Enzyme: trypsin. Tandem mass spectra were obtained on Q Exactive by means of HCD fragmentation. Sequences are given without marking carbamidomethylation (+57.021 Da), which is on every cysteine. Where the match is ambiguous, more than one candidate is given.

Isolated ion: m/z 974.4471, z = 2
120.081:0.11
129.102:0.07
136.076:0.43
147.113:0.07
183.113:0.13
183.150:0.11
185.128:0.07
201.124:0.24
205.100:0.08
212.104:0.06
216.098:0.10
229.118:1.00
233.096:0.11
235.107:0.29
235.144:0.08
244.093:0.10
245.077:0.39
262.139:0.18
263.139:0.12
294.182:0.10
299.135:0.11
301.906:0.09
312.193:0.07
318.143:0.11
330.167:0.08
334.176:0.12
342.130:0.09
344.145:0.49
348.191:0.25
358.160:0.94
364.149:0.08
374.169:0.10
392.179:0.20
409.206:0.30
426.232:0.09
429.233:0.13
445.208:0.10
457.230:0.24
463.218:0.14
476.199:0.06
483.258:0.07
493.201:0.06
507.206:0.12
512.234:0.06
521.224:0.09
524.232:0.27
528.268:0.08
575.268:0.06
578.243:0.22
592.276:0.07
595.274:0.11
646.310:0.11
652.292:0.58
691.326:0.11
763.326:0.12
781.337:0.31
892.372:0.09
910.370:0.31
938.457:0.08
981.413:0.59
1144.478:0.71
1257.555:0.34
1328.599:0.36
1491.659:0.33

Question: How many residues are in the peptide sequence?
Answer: 17 amino acid residues.

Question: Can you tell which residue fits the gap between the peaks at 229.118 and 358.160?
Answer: Subtraction gives 129.042, which matches the residue mass of glutamate (E) (129.043).

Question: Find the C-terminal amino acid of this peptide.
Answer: K, that is, lysine.

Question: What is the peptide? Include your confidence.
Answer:
- LDEVYALYAEEGADFDK (0.99)

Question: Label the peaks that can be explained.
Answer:
ion	m/z
immonium F	120.08
y(1)-H2O	129.10
immonium Y	136.08
y(1)	147.11
int(AL)	185.13
a(2)	201.12
b(2)	229.12
int(YA)	235.11
int(VY-CO)	235.14
int(GAD)	244.09
int(DE)	245.08
y(2)	262.14
int(VY)	263.14
a(3)	330.17
int(VYA)	334.18
int(DEV)	344.15
int(YAL)	348.19
b(3)	358.16
int(YAE)	364.15
y(3)-NH3	392.18
y(3)	409.21
a(4)	429.23
b(4)	457.23
int(EVYA)	463.22
y(4)-NH3	507.21
y(4)	524.23
y(5)-NH3	578.24
y(5)	595.27
y(6)	652.29
b(6)	691.33
y(7)-H2O	763.33
y(7)	781.34
y(8)-H2O	892.37
y(8)	910.37
y(9)	981.41
y(10)	1144.48
y(11)	1257.56
y(12)	1328.60
y(13)	1491.66